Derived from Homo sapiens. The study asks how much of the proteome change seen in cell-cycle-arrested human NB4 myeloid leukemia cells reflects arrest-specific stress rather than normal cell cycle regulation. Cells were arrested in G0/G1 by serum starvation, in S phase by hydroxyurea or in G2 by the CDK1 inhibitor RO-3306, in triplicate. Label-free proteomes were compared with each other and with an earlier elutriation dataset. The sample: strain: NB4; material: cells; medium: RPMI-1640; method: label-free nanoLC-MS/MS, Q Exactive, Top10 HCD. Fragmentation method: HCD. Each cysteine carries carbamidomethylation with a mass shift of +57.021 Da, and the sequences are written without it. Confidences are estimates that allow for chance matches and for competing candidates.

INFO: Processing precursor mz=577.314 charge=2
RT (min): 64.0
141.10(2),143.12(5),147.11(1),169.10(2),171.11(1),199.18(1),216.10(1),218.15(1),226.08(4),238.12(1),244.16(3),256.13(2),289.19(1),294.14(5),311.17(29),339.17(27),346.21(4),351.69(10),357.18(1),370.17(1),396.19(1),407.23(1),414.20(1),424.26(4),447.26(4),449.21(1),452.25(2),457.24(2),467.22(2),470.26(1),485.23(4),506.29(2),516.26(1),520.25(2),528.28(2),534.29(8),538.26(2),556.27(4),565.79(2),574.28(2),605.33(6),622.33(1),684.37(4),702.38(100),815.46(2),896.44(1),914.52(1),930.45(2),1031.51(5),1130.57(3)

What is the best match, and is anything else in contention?
[Gln->pyro-Glu]-QNIIPASTGAAK (prob. 99%)

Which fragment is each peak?
141.10 int(PA-CO)
147.11 y1
169.10 int(PA)
218.15 y2
226.08 b2
238.12 int(PAS-H2O)
256.13 int(PAS)
289.19 y3
311.17 a3
339.17 b3
346.21 y4
351.69 y8++
357.18 int(PAST)
414.20 int(PASTG)
424.26 a4
447.26 y5
452.25 b4
485.23 int(PASTGA)
534.29 y6
605.33 y7
684.37 y8-H2O
702.38 y8
815.46 y9

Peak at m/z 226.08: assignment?
The peak at m/z 226.08 belongs to b2, i.e. the first 2 residues (QN), charge 1+.

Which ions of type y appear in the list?
y1, y2, y3, y4, y5, y6, y7, y8 and y9.

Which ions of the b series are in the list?
b2, b3 and b4.